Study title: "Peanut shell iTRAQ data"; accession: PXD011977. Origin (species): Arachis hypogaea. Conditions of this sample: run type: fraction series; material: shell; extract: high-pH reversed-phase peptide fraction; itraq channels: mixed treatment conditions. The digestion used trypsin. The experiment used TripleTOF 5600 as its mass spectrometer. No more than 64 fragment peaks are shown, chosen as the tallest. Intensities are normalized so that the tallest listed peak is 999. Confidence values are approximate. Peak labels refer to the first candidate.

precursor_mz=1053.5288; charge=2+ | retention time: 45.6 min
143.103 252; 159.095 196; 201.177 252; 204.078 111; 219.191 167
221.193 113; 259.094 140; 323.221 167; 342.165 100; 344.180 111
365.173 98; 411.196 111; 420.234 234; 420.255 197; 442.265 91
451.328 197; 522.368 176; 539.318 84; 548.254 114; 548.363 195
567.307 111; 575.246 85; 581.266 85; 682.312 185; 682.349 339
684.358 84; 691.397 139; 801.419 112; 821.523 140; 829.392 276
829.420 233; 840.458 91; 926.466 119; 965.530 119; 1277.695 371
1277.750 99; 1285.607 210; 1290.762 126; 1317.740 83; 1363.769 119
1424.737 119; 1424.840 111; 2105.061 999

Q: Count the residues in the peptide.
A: Its length is 13 residues.

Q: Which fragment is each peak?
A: y9 1277.695; b1 420.234; b2 567.307; b3 682.349; b4 829.392; b5 926.466; b8 1285.607; a2 539.318

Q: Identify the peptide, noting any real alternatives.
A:
- (+304.21)-DFDFPPFDAVEAK(+304.21) [highly likely]

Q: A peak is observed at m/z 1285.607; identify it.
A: The ion observed at m/z 1285.607 is b8. It represents the first 8 residues (DFDFPPFD), charge 1+.